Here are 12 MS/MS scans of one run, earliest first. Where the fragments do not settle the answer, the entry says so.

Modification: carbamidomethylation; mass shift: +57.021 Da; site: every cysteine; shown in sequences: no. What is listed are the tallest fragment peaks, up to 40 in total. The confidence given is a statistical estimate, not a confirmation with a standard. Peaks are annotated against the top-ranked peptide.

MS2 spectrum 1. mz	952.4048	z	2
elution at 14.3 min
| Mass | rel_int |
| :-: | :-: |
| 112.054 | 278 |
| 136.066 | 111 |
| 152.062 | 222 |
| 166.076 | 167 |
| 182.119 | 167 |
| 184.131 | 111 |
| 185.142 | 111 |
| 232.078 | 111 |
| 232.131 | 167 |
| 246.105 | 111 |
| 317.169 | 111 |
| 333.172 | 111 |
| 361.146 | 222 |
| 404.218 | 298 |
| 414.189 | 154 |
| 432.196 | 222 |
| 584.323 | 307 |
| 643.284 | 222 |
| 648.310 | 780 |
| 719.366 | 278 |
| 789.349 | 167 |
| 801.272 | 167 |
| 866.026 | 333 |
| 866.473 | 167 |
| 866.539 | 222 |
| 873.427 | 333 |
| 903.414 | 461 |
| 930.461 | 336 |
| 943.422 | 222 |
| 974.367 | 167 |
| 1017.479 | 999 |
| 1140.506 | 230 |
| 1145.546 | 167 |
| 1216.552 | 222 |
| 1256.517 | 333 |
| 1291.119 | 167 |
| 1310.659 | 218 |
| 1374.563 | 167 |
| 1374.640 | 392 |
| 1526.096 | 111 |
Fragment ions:
- y11, 1017.479
- y6, 648.310
- prec-H3PO4++, 903.414
- y15, 1374.640
- y10, 930.461
- y9, 873.427
- b14, 1256.517
- y4, 404.218
- b4-H3PO4, 361.146
- y13, 1216.552
- b9-H3PO4, 789.349
- b10, 974.367
- y12, 1145.546
Sequence: S(ph)GSFAGTAQSGPGAPM(ox)ATGR [0.55]; SGS(ph)FAGTAQSGPGAPM(ox)ATGR [0.35]
Measured neutral mass: 1902.795 Da

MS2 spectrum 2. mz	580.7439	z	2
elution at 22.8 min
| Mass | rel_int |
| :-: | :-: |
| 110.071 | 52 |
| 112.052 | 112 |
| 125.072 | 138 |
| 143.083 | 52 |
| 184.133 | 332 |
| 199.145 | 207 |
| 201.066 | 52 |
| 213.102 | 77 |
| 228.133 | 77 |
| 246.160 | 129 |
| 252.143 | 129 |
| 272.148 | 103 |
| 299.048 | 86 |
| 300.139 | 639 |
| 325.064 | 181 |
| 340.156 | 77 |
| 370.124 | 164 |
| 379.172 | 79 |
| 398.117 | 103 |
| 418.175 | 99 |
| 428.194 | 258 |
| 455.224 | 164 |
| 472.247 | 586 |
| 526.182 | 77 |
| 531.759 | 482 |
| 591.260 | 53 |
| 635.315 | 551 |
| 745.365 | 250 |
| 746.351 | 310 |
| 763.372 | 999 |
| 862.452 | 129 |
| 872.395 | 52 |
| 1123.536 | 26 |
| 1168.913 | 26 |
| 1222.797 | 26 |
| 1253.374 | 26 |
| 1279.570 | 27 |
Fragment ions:
- y6, 763.372
- b3-H3PO4, 300.139
- y4, 472.247
- y5, 635.315
- prec-H3PO4++, 531.759
- y6-NH3, 746.351
- b4-H3PO4, 428.194
- y6-H2O, 745.365
- a3, 370.124
- y4-NH3, 455.224
- y7, 862.452
- y2, 246.160
- b3, 398.117
- b2, 299.048
- b4, 526.182
- b5-H3PO4, 591.260
- b2-H3PO4, 201.066
Sequence: S(ph)MVQYPEAR [0.99]
Molecular formula: C46H74N13O18PS
Theoretical neutral mass: 1159.4733 Da
Measured neutral mass: 1159.473 Da
Residues whose order the peaks leave open: S1-M2, P6-E7, A8-R9

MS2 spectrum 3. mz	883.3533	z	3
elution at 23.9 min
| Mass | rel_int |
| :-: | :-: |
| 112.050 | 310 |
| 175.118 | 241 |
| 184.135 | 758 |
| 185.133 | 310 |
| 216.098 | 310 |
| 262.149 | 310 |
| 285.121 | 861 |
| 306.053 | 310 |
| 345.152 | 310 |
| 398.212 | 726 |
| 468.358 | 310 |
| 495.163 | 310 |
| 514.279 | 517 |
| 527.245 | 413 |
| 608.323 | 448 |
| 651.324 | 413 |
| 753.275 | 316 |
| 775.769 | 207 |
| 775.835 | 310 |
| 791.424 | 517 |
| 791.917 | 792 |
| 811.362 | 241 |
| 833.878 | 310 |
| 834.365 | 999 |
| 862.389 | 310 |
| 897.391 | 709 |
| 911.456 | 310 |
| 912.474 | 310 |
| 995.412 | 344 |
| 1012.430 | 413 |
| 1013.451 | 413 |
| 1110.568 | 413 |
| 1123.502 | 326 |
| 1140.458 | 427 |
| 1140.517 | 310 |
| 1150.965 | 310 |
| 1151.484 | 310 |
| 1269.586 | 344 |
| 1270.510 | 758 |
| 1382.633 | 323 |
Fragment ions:
- y5, 514.279
- y6, 651.324
- b4, 495.163
- y8, 911.456
- y20++, 1150.965
- y1, 175.118
Sequence: M(ox)EAM(ox)SYEPETNAPSS(ph)PYHPAGNR [0.45]; M(ox)EAM(ox)SYEPETNAPS(ph)SPYHPAGNR [0.30]; M(ox)EAM(ox)SY(ph)EPETNAPSSPYHPAGNR [0.10]
Measured neutral mass: 2647.038 Da

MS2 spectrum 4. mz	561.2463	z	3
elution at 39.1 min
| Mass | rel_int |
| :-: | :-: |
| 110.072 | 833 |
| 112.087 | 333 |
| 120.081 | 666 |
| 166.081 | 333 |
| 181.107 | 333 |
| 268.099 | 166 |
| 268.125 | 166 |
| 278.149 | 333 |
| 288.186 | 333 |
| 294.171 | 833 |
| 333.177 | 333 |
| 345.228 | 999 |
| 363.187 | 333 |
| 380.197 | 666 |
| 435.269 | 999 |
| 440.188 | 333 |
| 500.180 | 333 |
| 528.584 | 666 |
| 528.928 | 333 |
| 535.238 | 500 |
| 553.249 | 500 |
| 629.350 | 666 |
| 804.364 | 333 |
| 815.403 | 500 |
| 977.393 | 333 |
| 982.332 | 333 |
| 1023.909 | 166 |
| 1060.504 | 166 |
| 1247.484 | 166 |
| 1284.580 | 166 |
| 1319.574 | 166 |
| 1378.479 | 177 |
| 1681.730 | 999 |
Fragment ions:
- y3, 435.269
- imm H, 110.072
- b2, 294.171
- imm F, 120.081
- prec-H3PO4+++, 528.584
- y5, 629.350
- b5-H3PO4, 535.238
- y7, 815.403
- imm R-NH3, 112.087
- y4-NH3++, 278.149
- b3-H3PO4, 363.187
- b4-H2O, 500.180
- b8, 982.332
- b5-H3PO4++, 268.125
Sequence: RHS(ph)GDFSDAGHFLR [0.70]; RHSGDFS(ph)DAGHFLR [0.30]
Protein: FCS-Like Zinc finger 6 (FLZ6, Q9SGZ8)
Species: Arabidopsis thaliana
Measured neutral mass: 1680.717 Da

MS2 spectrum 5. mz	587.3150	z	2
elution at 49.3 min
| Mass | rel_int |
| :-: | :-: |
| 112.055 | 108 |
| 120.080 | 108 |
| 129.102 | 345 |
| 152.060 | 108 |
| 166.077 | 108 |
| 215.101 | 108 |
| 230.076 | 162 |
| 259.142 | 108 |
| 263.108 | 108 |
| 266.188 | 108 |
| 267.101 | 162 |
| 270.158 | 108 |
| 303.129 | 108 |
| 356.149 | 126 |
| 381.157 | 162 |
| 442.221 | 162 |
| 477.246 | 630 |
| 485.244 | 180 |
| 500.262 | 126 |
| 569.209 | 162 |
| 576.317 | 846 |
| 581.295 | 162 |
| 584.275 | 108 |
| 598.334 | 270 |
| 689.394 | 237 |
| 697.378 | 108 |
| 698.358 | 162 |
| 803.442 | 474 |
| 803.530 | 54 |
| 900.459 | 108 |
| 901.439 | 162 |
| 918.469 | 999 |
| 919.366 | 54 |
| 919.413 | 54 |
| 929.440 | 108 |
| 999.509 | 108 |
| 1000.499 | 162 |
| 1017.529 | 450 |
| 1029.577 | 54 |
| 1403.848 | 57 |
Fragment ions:
- y8, 918.469
- y5, 576.317
- y4, 477.246
- y7, 803.442
- y9, 1017.529
- a2, 129.102
- b6, 598.334
- y6, 689.394
- b5, 485.244
- b6-NH3, 581.295
- y8-NH3, 901.439
- y9-NH3, 1000.499
- y9-H2O++, 500.262
- y2-NH3, 259.142
- b7, 697.378
- y8-H2O, 900.459
- b10, 999.509
Sequence: GVVDNLVSNTR [0.99]
Molecular formula: C48H84N16O18
Theoretical neutral mass: 1172.6149 Da
Measured neutral mass: 1172.615 Da
Residues whose order the peaks leave open: G1-V2, S8-T10

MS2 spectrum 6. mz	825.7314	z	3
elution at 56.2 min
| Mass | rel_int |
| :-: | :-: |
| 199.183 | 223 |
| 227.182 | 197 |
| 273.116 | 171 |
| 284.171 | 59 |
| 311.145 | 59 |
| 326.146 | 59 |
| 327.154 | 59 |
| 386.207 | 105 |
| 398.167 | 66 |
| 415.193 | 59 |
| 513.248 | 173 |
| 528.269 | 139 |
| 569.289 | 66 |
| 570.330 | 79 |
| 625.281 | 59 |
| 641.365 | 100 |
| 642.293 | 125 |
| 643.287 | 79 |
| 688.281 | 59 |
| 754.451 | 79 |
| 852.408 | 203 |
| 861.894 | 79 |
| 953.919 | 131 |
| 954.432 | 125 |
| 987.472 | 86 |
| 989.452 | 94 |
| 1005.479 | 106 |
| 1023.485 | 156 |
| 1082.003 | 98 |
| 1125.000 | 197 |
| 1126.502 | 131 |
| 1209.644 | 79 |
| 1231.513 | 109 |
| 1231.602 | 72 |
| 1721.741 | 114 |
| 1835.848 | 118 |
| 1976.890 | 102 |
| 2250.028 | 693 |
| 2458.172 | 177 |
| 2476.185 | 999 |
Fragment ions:
- a2, 199.183
- y7, 852.408
- y21++, 1125.000
- y4, 513.248
- y5, 642.293
- y15, 1721.741
- y10-NH3, 1231.513
- internal LSGQ, 386.207
- y18, 1976.890
- b7, 641.365
- b6, 570.330
- b8, 754.451
- b13-H2O, 1209.644
- y2, 284.171
Sequence: ILSGQAAIGSETVQTS(ph)PIENDHK [0.75]; ILSGQAAIGSETVQT(ph)SPIENDHK [0.10]
Measured neutral mass: 2474.172 Da

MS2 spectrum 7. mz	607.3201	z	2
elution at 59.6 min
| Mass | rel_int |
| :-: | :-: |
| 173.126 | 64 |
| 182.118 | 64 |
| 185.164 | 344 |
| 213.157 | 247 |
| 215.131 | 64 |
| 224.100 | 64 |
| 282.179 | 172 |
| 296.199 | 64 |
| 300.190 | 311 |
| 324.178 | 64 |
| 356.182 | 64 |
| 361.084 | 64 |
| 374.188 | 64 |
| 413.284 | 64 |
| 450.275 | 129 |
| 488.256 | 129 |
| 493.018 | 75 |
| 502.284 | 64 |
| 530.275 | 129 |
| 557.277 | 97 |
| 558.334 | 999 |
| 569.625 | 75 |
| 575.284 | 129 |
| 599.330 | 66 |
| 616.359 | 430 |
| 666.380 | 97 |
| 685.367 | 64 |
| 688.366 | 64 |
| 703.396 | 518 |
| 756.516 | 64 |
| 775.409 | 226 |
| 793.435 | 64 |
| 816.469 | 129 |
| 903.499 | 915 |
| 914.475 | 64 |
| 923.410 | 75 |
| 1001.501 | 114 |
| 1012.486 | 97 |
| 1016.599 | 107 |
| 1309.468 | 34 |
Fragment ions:
- prec-H3PO4++, 558.334
- y8-H3PO4, 903.499
- y6-H3PO4, 703.396
- y5-H3PO4, 616.359
- a2, 185.164
- b3, 300.190
- b2, 213.157
- b3-H2O, 282.179
- y3, 450.275
- y7-H3PO4, 816.469
- y8, 1001.501
- y9-H3PO4, 1016.599
- b7-H3PO4, 666.380
- b4, 413.284
Sequence: VLSLSPS(ph)FRK [0.85]; VLSLS(ph)PSFRK [0.10]
Molecular formula: C52H89N14O17P
Theoretical neutral mass: 1212.6268 Da
Measured neutral mass: 1212.626 Da
Residues whose order the peaks leave open: V1-L2, S5-S7, F8-K10

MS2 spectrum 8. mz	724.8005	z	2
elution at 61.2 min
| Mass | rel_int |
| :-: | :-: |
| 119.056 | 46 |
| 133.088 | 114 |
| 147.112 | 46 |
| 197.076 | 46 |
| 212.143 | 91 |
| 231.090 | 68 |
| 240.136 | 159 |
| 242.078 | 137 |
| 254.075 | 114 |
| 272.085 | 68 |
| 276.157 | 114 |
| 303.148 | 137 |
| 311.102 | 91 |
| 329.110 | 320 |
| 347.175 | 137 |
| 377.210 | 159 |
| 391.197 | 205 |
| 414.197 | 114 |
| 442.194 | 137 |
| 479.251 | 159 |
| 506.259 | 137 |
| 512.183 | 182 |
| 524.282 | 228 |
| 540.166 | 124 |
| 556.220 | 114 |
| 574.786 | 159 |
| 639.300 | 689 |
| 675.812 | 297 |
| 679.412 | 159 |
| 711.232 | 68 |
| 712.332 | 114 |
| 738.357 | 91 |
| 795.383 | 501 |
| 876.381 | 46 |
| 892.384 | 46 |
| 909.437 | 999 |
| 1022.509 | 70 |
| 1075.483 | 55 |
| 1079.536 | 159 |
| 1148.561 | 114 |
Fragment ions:
- y8, 909.437
- y5, 639.300
- y7, 795.383
- b4-H3PO4, 329.110
- prec-H3PO4++, 675.812
- y3, 377.210
- y11-H3PO4++, 574.786
- y10, 1079.536
- b5-H3PO4, 442.194
- y4-H2O, 506.259
- b5, 540.166
- y2, 276.157
- b8-H3PO4, 712.332
- y11-H3PO4, 1148.561
- y6, 738.357
- y9, 1022.509
- b3-H3PO4, 272.085
- b7, 711.232
- b11-H3PO4, 1075.483
- y1, 147.112
Sequence: SDS(ph)GINGVDFTEK [0.70]; S(ph)DSGINGVDFTEK [0.30]
Measured neutral mass: 1447.586 Da

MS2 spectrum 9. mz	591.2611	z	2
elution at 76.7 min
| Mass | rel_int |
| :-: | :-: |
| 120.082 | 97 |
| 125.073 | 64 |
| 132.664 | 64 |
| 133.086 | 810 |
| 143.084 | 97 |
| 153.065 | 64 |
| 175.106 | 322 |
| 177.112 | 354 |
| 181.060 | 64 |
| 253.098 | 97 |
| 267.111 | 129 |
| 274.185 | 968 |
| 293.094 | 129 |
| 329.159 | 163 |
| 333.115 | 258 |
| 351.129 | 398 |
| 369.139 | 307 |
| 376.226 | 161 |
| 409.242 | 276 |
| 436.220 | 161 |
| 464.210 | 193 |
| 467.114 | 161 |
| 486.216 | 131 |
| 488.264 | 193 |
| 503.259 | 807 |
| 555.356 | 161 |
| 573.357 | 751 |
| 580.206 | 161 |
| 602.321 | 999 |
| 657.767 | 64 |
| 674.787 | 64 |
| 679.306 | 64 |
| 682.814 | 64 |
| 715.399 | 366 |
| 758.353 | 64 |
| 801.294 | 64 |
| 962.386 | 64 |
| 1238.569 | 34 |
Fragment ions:
- y5, 602.321
- y2, 274.185
- y4, 503.259
- y6, 715.399
- b4-H3PO4, 369.139
- b4, 467.114
- b5, 580.206
- b2-H2O, 181.060
Sequence: (pyro)-QSS(ph)TLVNDVR [0.55]; (pyro)-QS(ph)STLVNDVR [0.25]; (pyro)-QSST(ph)LVNDVR [0.10]
Measured neutral mass: 1180.508 Da

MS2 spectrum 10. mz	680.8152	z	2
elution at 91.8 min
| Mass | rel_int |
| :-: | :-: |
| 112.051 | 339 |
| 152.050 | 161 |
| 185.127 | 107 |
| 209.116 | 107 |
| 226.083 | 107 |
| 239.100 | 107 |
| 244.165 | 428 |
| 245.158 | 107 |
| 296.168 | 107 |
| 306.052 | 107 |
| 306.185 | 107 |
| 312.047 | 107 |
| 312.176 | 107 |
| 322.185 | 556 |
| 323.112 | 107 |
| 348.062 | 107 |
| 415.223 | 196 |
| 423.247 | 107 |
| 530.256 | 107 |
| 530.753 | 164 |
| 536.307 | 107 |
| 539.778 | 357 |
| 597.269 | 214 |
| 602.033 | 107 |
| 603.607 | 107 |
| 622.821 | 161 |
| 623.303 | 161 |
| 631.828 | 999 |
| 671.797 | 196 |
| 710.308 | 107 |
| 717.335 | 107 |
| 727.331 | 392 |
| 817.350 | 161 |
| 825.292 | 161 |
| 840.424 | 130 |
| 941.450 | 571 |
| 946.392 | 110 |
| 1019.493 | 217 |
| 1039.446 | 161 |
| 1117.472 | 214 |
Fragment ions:
- prec-H3PO4++, 631.828
- y9-H3PO4, 941.450
- b3, 322.185
- y2, 244.165
- y7-H3PO4, 727.331
- y10-H3PO4++, 539.778
- b10-H3PO4, 1019.493
- b10, 1117.472
- y4, 415.223
- prec-H2O++, 671.797
- y9, 1039.446
- y8-H3PO4, 840.424
- b8, 946.392
- b2, 185.127
- y5, 530.256
- b5, 536.307
Sequence: LAHTLS(ph)QDGNPK [0.99]
Molecular formula: C54H90N17O22P
Theoretical neutral mass: 1359.6184 Da
Measured neutral mass: 1359.616 Da
Residues whose order the peaks leave open: L1-A2, T4-L5, S6-Q7, G9-N10, P11-K12

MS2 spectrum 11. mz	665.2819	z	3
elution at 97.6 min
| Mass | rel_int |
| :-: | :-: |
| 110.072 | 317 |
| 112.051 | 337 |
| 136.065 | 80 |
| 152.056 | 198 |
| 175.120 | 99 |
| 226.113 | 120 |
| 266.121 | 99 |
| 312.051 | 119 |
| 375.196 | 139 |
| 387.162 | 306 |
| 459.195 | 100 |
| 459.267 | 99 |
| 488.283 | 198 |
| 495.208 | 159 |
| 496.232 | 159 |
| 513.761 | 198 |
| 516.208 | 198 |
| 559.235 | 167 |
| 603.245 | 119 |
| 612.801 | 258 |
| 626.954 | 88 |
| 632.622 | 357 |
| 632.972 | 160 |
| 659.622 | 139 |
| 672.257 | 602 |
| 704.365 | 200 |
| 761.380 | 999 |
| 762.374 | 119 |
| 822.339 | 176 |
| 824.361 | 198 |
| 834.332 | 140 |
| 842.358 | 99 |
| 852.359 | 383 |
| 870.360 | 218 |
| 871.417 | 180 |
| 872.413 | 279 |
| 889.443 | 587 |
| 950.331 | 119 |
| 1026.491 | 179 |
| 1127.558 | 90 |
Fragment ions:
- y7, 761.380
- b6-H3PO4, 672.257
- y8, 889.443
- prec-H3PO4+++, 632.622
- imm H, 110.072
- b3, 387.162
- y8-NH3, 872.413
- y11++, 612.801
- b8-H3PO4, 870.360
- y6, 704.365
- y4, 488.283
- y9++, 513.761
- b4, 516.208
- y8-H2O, 871.417
- y9, 1026.491
- y3, 375.196
- prec-NH3+++, 659.622
- b5, 603.245
- b8-H2O, 950.331
- y1, 175.120
- y10, 1127.558
Sequence: RDDESS(ph)PTHQGSELAER [0.95]
Molecular formula: C75H121N26O36P
Theoretical neutral mass: 1992.8174 Da
Measured neutral mass: 1992.824 Da
Residues whose order the peaks leave open: R1-D3, S12-E13, A15-E16

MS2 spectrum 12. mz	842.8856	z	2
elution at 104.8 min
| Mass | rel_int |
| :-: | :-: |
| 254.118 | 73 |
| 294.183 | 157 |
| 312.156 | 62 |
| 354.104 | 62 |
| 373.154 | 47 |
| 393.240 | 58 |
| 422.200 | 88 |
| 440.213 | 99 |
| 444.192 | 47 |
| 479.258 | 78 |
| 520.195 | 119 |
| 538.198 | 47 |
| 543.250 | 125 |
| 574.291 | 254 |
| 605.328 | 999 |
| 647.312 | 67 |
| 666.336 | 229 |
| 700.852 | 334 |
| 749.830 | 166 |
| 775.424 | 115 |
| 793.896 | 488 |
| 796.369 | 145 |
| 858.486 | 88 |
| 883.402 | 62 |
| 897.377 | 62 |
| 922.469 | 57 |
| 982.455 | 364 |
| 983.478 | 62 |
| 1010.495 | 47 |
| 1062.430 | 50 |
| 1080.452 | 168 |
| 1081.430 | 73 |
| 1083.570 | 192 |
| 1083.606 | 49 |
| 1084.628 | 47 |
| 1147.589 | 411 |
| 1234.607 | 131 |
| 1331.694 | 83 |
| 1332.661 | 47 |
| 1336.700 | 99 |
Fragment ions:
- y5, 605.328
- prec-H3PO4++, 793.896
- y10, 1147.589
- b10-H3PO4, 982.455
- y13-H3PO4++, 700.852
- y10++, 574.291
- y12++, 666.336
- b10, 1080.452
- y13++, 749.830
- y2, 294.183
- y11, 1234.607
- y7, 775.424
- b5-H3PO4, 440.213
- b3, 354.104
- internal VPD, 312.156
- b9-H3PO4, 883.402
- y8, 922.469
- b10-H2O, 1062.430
- internal PQM(ox), 373.154
- internal PQM(ox)A, 444.192
- b5, 538.198
Sequence: SVS(ph)PSPQM(ox)AVPDVFK [0.98]
Molecular formula: C71H114N17O26PS
Theoretical neutral mass: 1683.7579 Da
Protein: (thale cress) hypothetical protein (At5g58950, A0A178UNT9)
Species: Arabidopsis thaliana
Measured neutral mass: 1683.757 Da
Residues whose order the peaks leave open: S1-V2, P6-Q7, A9-V10, P11-V13, F14-K15

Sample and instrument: The sample comes from Arabidopsis thaliana. Digestion of the proteins employed trypsin. Tandem mass spectra were obtained on TripleTOF 5600.